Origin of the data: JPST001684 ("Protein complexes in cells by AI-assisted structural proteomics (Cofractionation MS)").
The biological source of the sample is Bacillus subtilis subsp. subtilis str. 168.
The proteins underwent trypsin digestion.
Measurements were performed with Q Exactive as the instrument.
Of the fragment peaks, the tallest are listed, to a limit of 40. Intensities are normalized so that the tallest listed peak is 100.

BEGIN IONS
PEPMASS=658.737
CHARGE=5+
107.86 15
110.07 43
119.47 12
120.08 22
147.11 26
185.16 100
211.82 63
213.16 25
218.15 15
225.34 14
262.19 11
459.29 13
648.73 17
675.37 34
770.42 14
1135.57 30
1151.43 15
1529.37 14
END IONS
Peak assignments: H immonium (110.07), y1 (147.11), a2 (185.16), b2 (213.16), y2 (218.15), y5 (459.29), y7 (675.37), y11 (1135.57)
Candidate: IVADRDTDDILGVHMIGPHVTDMISEAGLAK
Confidence: 0.60